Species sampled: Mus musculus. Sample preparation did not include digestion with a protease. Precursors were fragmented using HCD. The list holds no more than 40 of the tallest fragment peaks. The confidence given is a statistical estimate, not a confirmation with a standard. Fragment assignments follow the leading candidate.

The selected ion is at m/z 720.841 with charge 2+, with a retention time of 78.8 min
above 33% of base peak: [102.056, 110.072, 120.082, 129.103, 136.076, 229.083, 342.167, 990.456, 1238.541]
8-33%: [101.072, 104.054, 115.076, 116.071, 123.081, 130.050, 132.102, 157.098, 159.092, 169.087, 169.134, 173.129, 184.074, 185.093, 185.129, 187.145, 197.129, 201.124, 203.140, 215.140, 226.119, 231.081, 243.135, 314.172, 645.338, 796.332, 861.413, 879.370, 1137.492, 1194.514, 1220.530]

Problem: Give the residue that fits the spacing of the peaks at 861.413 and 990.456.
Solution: That is a gap of 129.043, so it matches glutamate (E) (residue mass 129.043).

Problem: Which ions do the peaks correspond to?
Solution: 102.056 (E immonium) | 104.054 (M immonium) | 120.082 (F immonium) | 185.129 (y2-H2O+) | 203.140 (y2+) | 229.083 (b2+) | 314.172 (a3+) | 342.167 (b3+) | 645.338 (b5+) | 861.413 (b7+) | 990.456 (b8+) | 1137.492 (b9+) | 1220.530 (b10-H2O+) | 1238.541 (b10+)

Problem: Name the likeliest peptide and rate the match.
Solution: [Acetyl]-GELFRSEEM[Oxidation]TLA, probability 0.99

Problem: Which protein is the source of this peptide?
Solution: V-type proton ATPase 116 kDa subunit a 1 (Atp6v0a1, Q9Z1G4), residues 2 to 13.

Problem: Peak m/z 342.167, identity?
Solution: What appears at m/z 342.167 is b3+, namely the first 3 residues (GEL), charge 1+.

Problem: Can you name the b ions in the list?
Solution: b2, b3, b5, b7, b8, b9 and b10.

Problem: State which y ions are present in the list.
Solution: y2.